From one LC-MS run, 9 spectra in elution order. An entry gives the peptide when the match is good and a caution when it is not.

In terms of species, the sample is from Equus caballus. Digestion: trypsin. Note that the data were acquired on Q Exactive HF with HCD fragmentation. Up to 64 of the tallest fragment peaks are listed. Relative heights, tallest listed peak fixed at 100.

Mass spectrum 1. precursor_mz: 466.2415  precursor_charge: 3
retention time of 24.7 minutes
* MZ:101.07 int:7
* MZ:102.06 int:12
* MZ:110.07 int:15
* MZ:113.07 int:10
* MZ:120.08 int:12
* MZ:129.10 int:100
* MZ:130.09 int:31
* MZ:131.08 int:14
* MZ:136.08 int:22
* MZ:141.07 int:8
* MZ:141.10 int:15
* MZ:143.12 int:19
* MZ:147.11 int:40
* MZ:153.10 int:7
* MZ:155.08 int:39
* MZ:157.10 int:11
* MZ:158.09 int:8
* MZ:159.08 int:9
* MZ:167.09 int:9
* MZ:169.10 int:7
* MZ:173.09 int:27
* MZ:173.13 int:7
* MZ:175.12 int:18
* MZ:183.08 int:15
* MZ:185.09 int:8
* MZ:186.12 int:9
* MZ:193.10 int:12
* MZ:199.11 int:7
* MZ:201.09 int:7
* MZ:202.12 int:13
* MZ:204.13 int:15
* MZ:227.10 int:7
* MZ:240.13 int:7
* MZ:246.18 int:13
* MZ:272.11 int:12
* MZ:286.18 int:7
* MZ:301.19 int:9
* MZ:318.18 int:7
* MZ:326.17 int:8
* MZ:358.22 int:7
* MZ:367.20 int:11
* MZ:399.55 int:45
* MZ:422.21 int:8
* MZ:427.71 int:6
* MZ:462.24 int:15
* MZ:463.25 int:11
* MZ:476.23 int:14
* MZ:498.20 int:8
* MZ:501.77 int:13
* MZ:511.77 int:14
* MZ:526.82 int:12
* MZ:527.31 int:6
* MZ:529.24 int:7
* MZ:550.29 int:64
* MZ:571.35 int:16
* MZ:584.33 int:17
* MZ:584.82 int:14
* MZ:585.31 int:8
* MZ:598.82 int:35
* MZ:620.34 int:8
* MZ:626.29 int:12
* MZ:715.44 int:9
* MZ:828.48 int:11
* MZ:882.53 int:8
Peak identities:
- 147.11: y1
- 246.18: y2
- 173.13: y3++
- 571.35: y5
- 286.18: y5++
- 501.77: y8++
- 550.29: y9++
- 367.20: y9+++
- 598.82: y10++
- 399.55: y10+++
- 201.09: b2
- 129.10: y1-H2O
- 130.09: y1-NH3
- 183.08: b2-H2O
- 102.06: a1
- 173.09: a2
- 326.17: internal PEV
- 529.24: internal PMEK[Carbamyl]
- 626.29: internal PPMEK[Carbamyl]
Sequence: EAPPMEK[Carbamyl]PEVVK
Conf.: 0.35

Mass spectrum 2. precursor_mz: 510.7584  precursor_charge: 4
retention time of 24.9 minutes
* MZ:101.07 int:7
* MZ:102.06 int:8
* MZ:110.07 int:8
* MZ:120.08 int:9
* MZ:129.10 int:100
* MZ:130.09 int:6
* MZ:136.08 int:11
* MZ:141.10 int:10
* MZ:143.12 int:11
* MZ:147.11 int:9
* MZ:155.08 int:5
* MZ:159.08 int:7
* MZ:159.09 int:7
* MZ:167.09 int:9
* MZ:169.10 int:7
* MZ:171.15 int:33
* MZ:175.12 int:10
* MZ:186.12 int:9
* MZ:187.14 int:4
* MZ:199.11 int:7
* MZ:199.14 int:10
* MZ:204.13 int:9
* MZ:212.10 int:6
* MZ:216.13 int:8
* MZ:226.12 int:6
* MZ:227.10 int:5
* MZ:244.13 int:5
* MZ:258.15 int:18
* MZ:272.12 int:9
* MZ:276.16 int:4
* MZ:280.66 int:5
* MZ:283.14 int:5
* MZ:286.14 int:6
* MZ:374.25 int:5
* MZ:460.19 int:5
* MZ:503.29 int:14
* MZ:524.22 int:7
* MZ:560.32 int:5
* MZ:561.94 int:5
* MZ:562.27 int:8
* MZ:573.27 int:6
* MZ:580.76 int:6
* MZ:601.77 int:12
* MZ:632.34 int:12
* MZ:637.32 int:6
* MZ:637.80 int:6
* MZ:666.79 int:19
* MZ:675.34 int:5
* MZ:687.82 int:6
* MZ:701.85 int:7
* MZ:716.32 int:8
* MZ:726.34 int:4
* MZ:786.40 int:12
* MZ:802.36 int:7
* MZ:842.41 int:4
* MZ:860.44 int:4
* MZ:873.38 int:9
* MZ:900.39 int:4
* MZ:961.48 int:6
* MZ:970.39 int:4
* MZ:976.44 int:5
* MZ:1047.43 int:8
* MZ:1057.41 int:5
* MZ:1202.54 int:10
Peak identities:
- 147.11: y1
- 374.25: y3
- 560.32: y4
- 280.66: y4++
- 675.34: y5
- 976.44: y7
- 1202.54: y9
- 601.77: y9++
- 842.41: y14++
- 561.94: y14+++
- 129.10: y1-H2O
- 130.09: y1-NH3
- 102.06: immonium E
- 159.09: immonium W
Sequence: IKDPNAAKPEDWDE[Carbamidomethyl]RAK
Conf.: 0.20
Other candidates: IKDPNAAKPEDWD[Carbamidomethyl]ERAK 0.15
The peaks do not settle the modification site.

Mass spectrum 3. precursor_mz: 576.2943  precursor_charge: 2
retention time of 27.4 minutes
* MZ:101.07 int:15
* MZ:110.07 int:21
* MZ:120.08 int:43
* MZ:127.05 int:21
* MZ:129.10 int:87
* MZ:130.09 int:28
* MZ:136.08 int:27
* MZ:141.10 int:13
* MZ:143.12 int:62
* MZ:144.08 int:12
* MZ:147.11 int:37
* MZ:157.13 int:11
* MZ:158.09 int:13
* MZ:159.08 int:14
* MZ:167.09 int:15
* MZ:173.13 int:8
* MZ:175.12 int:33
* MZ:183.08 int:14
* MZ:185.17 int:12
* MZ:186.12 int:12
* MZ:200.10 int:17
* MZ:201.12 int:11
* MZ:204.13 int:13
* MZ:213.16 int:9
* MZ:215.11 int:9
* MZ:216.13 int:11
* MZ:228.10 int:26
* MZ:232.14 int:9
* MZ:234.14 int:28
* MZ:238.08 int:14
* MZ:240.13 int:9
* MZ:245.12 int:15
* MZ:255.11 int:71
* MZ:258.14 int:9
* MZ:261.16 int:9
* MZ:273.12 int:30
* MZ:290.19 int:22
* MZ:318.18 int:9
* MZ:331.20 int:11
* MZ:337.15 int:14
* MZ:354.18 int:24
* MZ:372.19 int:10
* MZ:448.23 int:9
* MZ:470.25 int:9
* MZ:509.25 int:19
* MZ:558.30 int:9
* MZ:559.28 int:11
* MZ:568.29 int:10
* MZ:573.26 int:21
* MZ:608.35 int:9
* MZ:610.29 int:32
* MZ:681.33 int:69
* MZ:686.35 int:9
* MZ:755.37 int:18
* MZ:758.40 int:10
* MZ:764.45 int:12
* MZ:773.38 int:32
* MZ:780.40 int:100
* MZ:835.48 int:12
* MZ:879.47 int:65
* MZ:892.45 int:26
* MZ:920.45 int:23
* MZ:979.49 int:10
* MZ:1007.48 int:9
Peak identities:
- 175.12: y1
- 232.14: y2
- 509.25: y5
- 610.29: y6
- 681.33: y7
- 780.40: y8
- 879.47: y9
- 273.12: b2
- 372.19: b3
- 920.45: b9
- 158.09: y1-NH3
- 215.11: y2-NH3
- 255.11: b2-H2O
- 354.18: b3-H2O
- 144.08: a1
- 245.12: a2
- 892.45: a9
- 136.08: immonium Y
Sequence: [Carbamidomethyl]-NTVVATGGYGR
Conf.: 0.70

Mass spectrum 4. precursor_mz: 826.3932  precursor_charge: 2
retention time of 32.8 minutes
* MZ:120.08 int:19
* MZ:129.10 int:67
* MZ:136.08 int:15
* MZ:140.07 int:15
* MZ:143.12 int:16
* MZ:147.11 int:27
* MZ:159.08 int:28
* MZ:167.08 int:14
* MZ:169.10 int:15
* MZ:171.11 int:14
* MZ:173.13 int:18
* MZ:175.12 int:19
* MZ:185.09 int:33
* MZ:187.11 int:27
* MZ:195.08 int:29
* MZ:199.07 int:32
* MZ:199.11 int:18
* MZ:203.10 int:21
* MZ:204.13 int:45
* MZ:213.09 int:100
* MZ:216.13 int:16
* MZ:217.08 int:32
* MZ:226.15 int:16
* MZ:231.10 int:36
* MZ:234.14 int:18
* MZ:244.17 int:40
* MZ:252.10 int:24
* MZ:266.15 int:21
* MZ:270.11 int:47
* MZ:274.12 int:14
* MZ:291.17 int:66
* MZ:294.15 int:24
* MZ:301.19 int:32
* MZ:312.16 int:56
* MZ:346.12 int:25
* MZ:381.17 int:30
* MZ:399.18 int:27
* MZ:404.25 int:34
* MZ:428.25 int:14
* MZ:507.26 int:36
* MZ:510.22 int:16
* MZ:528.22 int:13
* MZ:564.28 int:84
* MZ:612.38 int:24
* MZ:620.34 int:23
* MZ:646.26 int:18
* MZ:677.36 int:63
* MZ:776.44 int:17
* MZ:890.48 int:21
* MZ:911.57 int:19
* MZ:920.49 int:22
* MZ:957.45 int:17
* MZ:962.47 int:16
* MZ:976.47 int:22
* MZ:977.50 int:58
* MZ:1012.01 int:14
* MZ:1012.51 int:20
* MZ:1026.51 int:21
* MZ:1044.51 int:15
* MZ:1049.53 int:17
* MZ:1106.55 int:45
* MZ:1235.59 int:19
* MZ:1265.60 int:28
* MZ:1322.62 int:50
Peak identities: none
Sequence: unknown

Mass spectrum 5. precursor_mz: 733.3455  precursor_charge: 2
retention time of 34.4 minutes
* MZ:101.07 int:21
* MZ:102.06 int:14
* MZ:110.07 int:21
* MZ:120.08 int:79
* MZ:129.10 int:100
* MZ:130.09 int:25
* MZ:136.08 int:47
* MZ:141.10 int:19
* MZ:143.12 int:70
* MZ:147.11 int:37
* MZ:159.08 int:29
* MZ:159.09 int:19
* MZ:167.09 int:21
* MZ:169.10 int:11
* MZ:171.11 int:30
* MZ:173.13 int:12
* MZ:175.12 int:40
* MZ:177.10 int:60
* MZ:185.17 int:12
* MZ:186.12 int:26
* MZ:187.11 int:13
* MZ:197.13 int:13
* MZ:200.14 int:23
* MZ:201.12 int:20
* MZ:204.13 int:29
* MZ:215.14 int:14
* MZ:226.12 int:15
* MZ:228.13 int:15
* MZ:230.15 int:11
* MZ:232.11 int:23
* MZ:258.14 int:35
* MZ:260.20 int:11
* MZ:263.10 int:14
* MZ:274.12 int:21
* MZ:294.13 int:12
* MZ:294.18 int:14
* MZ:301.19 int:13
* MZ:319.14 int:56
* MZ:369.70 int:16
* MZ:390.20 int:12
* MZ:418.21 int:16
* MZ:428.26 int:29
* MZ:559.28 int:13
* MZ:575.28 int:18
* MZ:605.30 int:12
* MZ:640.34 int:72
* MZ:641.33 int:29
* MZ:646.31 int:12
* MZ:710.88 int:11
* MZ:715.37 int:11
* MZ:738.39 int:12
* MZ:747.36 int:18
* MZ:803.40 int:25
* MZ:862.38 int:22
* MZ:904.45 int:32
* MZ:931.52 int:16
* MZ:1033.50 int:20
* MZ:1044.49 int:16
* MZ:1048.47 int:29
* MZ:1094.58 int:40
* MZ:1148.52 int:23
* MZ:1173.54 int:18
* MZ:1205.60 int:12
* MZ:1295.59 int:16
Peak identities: none
Sequence: none found

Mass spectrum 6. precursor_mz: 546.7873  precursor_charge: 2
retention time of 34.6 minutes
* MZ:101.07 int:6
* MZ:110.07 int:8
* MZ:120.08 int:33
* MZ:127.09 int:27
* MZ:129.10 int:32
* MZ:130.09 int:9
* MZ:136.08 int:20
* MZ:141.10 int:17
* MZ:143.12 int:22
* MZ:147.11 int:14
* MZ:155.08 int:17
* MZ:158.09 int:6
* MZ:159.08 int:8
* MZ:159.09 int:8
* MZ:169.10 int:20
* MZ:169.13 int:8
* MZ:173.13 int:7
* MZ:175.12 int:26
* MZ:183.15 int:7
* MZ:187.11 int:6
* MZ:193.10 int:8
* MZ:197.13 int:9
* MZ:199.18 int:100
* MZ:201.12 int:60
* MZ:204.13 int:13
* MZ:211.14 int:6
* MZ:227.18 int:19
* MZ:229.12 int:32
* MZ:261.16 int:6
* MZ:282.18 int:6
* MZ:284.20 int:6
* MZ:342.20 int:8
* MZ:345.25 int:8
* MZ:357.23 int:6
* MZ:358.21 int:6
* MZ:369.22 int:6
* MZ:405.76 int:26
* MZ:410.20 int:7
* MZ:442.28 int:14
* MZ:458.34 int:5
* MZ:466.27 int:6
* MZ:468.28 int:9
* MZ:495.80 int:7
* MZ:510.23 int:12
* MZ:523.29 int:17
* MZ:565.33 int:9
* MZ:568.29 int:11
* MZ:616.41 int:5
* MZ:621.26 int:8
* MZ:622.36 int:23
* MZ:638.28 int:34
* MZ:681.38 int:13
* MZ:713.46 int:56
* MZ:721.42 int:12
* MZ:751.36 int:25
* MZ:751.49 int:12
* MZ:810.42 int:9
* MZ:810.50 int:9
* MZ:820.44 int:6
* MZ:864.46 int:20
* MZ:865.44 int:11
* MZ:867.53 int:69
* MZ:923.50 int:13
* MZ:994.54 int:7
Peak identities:
- 175.12: y1
- 510.23: y3
- 638.28: y4
- 864.46: y6
- 229.12: b2
- 342.20: b3
- 158.09: y1-NH3
- 621.26: y4-NH3
- 565.33: b5-H2O
- 201.12: a2
- 101.07: immonium Q
- 136.08: immonium Y
Sequence: DILIQYD[Carbamidomethyl]R
Conf.: 0.65

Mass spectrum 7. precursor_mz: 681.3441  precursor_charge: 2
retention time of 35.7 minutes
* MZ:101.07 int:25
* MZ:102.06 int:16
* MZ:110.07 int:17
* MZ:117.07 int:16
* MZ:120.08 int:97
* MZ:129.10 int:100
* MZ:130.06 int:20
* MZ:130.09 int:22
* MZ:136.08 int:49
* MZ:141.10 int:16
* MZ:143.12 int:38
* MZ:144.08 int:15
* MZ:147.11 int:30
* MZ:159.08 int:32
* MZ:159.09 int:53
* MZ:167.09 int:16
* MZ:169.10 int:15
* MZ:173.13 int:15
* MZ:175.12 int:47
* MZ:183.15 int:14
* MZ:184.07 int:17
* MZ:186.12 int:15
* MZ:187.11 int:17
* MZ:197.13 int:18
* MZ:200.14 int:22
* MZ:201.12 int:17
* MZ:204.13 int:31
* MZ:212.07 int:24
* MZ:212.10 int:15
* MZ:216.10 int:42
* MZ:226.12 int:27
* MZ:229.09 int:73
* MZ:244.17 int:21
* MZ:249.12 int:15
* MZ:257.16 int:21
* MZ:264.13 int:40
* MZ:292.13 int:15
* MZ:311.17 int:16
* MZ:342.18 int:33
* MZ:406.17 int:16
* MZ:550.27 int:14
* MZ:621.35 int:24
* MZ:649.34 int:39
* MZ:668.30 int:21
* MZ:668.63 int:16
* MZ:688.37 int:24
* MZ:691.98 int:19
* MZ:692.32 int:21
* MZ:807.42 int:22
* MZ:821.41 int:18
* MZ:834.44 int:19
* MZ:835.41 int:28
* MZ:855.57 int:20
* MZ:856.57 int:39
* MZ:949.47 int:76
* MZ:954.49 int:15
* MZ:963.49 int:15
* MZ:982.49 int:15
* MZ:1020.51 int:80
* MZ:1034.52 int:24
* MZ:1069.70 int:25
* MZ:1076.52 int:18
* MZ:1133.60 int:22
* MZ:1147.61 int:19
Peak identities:
- 175.12: y1
- 821.41: y6
- 949.47: y8
- 1020.51: y9
- 1133.60: y10
- 229.09: b2
- 342.18: b3
- 212.07: b2-NH3
- 102.06: immonium E
- 120.08: immonium F
Sequence: NNLAGAE[Carbamidomethyl]ELFAR
Conf.: 0.20
Other candidates: NNLAGAEE[Carbamidomethyl]LFAR 0.20
The peaks do not settle the modification site.

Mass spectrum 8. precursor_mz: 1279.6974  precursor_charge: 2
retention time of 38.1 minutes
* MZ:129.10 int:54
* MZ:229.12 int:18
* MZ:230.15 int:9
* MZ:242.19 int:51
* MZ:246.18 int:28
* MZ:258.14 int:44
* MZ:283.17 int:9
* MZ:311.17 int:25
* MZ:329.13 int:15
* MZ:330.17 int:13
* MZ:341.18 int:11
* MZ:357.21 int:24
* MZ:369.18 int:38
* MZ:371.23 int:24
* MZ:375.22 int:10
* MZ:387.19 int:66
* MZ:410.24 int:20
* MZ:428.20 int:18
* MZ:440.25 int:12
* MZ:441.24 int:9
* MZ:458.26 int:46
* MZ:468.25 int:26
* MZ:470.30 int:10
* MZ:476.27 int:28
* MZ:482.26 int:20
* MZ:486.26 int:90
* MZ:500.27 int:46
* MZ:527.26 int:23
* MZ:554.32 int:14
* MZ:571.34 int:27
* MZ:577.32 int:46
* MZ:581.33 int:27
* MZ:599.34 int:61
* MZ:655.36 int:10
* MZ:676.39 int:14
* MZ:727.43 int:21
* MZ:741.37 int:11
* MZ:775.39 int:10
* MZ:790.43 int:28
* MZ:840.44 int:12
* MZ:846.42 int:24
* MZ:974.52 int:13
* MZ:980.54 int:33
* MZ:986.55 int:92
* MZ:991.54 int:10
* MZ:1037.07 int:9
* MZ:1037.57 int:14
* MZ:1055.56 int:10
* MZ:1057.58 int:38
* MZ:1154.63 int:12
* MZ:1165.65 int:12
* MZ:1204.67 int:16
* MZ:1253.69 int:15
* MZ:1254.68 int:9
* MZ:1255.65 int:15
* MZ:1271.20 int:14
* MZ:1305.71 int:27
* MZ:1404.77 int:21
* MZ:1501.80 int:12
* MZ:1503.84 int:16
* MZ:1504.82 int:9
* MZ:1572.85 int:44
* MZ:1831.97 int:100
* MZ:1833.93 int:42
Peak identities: none
Sequence: unidentified

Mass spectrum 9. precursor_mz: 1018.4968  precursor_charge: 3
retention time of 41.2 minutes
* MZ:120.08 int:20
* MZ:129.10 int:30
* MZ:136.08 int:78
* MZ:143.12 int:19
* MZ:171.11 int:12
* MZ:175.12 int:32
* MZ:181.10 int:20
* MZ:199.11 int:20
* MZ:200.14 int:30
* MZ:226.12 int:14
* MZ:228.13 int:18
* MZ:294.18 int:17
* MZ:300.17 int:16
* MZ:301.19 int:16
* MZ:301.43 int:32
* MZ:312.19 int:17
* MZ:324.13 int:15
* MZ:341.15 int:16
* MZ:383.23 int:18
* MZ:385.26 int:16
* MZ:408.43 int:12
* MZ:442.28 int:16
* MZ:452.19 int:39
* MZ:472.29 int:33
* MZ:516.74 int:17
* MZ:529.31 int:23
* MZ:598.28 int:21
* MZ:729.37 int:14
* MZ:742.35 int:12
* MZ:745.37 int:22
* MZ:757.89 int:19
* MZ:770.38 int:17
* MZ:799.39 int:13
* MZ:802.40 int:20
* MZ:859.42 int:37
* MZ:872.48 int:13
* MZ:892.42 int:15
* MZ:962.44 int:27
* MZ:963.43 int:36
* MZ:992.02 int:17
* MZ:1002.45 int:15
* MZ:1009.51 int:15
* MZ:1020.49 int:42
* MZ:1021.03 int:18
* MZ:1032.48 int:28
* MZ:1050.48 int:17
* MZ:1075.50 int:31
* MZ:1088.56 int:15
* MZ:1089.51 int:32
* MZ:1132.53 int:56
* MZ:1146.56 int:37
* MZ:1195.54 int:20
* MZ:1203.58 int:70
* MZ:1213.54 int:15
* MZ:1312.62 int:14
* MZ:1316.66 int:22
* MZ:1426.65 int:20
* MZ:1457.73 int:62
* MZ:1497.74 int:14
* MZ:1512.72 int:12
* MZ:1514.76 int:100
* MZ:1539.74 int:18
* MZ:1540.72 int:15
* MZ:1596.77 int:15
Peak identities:
- 175.12: y1
- 385.26: y3
- 472.29: y4
- 745.37: y6
- 859.42: y7
- 1132.53: y9
- 1203.58: y10
- 1316.66: y11
- 1514.76: y13
- 757.89: y13++
- 324.13: b3
- 452.19: b4
- 892.42: b8
- 1050.48: b10
- 1213.54: b11
- 1312.62: b12
- 1426.65: b13
- 1539.74: b14
- 770.38: b14++
- 228.13: y4-NH3++
- 1002.45: y8-NH3
- 1497.74: y13-NH3
- 1032.48: b10-H2O
- 516.74: b10-H2O++
- 1195.54: b11-H2O
- 598.28: b11-H2O++
- 1009.51: b19-NH3++
- 1146.56: b21-NH3++
- 171.11: internal PT-CO
- 181.10: internal PT-H2O
- 199.11: internal PT
- 226.12: internal QP
- 294.18: internal PLT-H2O
- 312.19: internal PLT
- 383.23: internal PTIA
- 136.08: immonium Y
Sequence: ADHQPLTEASYVNLPTIALC[Carbamidomethyl]NTD[Carbamidomethyl]SPLR
Conf.: 0.30